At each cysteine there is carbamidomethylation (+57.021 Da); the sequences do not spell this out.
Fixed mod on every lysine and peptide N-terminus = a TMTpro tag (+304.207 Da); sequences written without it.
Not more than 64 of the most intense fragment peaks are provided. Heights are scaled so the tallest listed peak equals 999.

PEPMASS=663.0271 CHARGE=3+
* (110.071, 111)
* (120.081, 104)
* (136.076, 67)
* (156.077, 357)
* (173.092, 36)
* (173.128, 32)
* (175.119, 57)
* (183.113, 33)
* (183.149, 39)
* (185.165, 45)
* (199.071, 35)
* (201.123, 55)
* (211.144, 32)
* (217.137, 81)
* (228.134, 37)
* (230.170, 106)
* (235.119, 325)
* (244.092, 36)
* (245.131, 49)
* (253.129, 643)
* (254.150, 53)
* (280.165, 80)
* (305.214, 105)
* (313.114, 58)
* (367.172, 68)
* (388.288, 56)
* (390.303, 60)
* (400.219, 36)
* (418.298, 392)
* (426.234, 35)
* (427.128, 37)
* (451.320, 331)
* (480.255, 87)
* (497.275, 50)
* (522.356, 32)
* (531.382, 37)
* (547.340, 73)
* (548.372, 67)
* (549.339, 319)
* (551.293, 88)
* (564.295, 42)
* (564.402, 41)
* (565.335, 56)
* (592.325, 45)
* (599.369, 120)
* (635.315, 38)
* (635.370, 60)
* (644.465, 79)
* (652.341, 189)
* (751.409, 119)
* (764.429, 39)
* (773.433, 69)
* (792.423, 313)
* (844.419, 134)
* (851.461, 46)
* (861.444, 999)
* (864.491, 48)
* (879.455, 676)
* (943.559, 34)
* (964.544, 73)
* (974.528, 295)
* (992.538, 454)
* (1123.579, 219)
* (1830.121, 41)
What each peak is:
- 156.077: y1
- 253.129: y2
- 367.172: y3
- 480.255: y4
- 551.293: y5
- 652.341: y6
- 751.409: y7
- 864.491: y8
- 418.298: b1
- 549.339: b2
- 792.423: b4
- 879.455: b5
- 992.538: b6
- 1123.579: b7
- 235.119: y2-H2O
- 635.315: y6-NH3
- 861.444: b5-H2O
- 974.528: b6-H2O
- 390.303: a1
- 764.429: a4
- 851.461: a5
- 964.544: a6
- 173.092: int(TA)
- 173.128: int(SL-CO)
- 183.113: int(SL-H2O)
- 201.123: int(SL)
- 217.137: int(LM-CO)
- 228.134: int(LN)
- 244.092: int(NE)
- 245.131: int(LM)
- 400.219: int(TALN)
- 110.071: H immonium
- 305.214: cleaved tag
Match: LMNESLMLVTALNPH
Match confidence: 0.99
Other candidates: none close
PTMs: only the fixed ones | Chemical formula: C81[13C]7H148N20[15N]2O25S2 | Calculated monoisotopic mass: 1986.0603 Da | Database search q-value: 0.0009 | Measured neutral mass: 1986.059 Da

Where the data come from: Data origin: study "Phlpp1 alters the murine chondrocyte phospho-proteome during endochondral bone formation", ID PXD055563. Species: Mus musculus. Sample conditions: material: chondrocytes; extract: total protein (unenriched); fraction: 05. The digesting enzyme was trypsin. Data were collected on Orbitrap Fusion Lumos.